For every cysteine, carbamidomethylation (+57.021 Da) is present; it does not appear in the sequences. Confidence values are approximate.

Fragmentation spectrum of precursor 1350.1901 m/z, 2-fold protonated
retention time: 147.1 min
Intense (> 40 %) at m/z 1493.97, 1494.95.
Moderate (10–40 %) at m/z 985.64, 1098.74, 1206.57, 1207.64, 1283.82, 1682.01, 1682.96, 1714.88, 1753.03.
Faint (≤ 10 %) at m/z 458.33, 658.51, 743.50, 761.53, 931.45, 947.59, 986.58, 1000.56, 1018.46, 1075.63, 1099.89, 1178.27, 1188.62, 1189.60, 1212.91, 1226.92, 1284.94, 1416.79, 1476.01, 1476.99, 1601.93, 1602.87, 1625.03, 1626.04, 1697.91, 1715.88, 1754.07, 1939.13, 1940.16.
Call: FQAGELDWAGMPLGQLPTESLPTLK (secure)
Elemental formula: C123H191N29O37S; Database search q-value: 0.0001; Source protein: Oligopeptide-binding protein OppA (oppA, P24141); Protein positions: 263-287; Taxon: Bacillus subtilis; Precursor neutral mass: 2698.366 Da; Order taken from the database: F1-Q2, A3-D7, P12-L13, P17-E19, S20-L21, P22-K25
Peak identities:
ion	m/z
y4+	458.33
y6+	658.51
b7-H2O+	743.50
b7+	761.53
b8+	947.59
y9+	985.64
y9+ 13C	986.58
b9-H2O+	1000.56
b9+	1018.46
b10+	1075.63
y10+	1098.74
y10+ 13C	1099.89
b11-H2O+	1188.62
b11+	1206.57
b11+ 13C	1207.64
y23++	1212.91
y11+	1226.92
y12+	1283.82
y12+ 13C	1284.94
b13+	1416.79
y14-H2O+	1476.01
y14+	1493.97
y14+ 13C	1494.95
b15+	1601.93
b15+ 13C	1602.87
y15+	1625.03
y15+ 13C	1626.04
y16+	1682.01
y16+ 13C	1682.96
b16-NH3+	1697.91
b16+	1714.88
b16+ 13C	1715.88
y17+	1753.03
y17+ 13C	1754.07
y18+	1939.13
y18+ 13C	1940.16

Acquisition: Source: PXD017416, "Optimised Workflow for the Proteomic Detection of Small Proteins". Sample from Bacillus subtilis subsp. subtilis str. 168. The sample: strain: 168 trp+; material: cells; extract: trypsin digest; method: LTQ Orbitrap Elite, CID. The proteins were cleaved with trypsin. Method used for fragmentation: CID. Fragment masses are of low resolution, good to about 0.5 m/z.